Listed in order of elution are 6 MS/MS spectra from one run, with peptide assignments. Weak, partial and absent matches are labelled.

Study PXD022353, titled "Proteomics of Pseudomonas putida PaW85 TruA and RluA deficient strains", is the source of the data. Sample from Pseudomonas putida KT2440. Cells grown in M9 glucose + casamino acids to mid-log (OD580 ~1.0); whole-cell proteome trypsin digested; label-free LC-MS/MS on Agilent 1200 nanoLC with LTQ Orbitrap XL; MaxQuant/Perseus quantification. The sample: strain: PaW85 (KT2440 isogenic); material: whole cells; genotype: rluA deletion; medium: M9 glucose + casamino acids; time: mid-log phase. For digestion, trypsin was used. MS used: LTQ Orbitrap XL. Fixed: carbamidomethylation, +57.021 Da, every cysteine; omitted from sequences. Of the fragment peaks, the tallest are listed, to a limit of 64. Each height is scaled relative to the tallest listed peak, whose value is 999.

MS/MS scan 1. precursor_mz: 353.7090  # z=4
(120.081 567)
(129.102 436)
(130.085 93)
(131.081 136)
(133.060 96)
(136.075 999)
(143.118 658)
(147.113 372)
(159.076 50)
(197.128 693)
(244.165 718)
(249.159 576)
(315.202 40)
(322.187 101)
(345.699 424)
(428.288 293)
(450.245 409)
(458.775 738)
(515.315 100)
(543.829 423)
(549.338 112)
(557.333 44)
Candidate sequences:
1. MHILLTGGTGLIGK via the M+1 peak (confidence 0.45)
Measured neutral mass: 1410.807 Da (M+1 peak)
Identified fragments:
- y(10) 2+, 458.775
- y(5) 2+, 244.165
- y(1)-H2O, 129.102
- y(1), 147.113
- y(11) 2+, 515.315
- y(1)-NH3, 130.085

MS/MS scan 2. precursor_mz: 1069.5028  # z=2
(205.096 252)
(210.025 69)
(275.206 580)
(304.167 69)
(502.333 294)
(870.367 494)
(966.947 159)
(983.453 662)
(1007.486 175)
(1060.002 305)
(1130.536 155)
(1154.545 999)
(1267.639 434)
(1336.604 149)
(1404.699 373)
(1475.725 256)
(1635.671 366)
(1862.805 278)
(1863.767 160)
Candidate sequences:
1. GFVQDDAHIFCTEDQVKK via the M+1 peak (confidence 0.99)
Organism: Pseudomonas putida | Measured neutral mass: 2136.991 Da (M+1 peak)
Identified fragments:
- y(9), 1154.545
- b(9), 983.453
- y(2), 275.206
- b(8), 870.367
- y(10), 1267.639
- y(11), 1404.699
- b(14), 1635.671
- precursor-H2O 2+, 1060.002
- y(4), 502.333
- b(16), 1862.805
- y(12), 1475.725
- b(2), 205.096
- y(8), 1007.486
- y(16) 2+, 966.947
- b(10), 1130.536
- b(3), 304.167

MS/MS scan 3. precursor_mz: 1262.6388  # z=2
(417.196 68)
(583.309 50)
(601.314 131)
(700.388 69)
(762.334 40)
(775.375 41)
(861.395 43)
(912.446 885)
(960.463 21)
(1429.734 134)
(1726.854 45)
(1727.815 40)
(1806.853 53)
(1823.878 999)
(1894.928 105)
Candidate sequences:
1. VTSEVLAPPANNGDVVVVQTQDDR via the M+1 peak (confidence 0.90)
Organism: Pseudomonas putida | Measured neutral mass: 2523.263 Da (M+1 peak)
Identified fragments:
- y(17), 1823.878
- y(17) 2+, 912.446
- y(18), 1894.928
- b(7), 700.388
- b(4), 417.196
- y(17)-NH3, 1806.853
- y(16), 1726.854
- y(7), 861.395
- y(6), 762.334
- y(8), 960.463

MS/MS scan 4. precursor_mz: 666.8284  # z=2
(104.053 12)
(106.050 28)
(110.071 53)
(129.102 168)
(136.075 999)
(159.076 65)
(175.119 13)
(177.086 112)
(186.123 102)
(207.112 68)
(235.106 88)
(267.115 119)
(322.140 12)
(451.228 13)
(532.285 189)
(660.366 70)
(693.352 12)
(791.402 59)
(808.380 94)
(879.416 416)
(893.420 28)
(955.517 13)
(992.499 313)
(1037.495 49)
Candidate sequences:
1. AIHELEDALYAS via the M+1 peak (confidence 0.99)
Organism: Pseudomonas putida | Measured neutral mass: 1331.642 Da (M+1 peak)
Identified fragments:
- immonium Y, 136.075
- b(8), 879.416
- b(9), 992.499
- y(2), 177.086
- b(7), 808.380
- internal-YA, 235.106
- internal-YA-CO, 207.112
- y(2)-H2O, 159.076
- immonium H, 110.071
- y(1), 106.050
- b(4), 451.228
- y(3)-H2O, 322.140
- b(6), 693.352

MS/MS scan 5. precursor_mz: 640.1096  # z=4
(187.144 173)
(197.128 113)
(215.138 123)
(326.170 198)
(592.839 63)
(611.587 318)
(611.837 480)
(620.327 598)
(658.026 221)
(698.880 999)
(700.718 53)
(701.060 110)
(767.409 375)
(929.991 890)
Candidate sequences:
1. ITELKLPLDHPDEALREAIVQR via the M+1 peak (confidence 0.90)
Organism: Pseudomonas putida | Measured neutral mass: 2556.409 Da (M+1 peak)
Identified fragments:
- y(12) 2+, 698.880
- y(16) 2+, 929.991
- y(16) 3+, 620.327
- y(21) 4+ 13C, 611.837
- y(13) 2+, 767.409
- y(21) 4+, 611.587
- y(17) 3+, 658.026
- b(3)-H2O, 326.170
- a(2), 187.144
- b(2), 215.138
- b(2)-H2O, 197.128
- y(10) 2+, 592.839
- y(18) 3+, 700.718

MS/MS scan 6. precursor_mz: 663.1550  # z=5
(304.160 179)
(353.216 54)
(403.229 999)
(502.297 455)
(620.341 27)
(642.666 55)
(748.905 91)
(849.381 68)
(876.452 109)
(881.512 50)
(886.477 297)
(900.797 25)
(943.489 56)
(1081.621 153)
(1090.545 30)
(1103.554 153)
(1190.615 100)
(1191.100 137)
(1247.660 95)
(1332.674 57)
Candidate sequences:
1. AVISLQDVDTIYKIPGVLHAQGLDDFVVER via the M+1 peak (confidence 0.35)
Measured neutral mass: 3310.739 Da (M+1 peak)
Identified fragments:
- y(3), 403.229
- y(4), 502.297
- y(2), 304.160
- y(16) 2+, 876.452
- b(4)-H2O, 353.216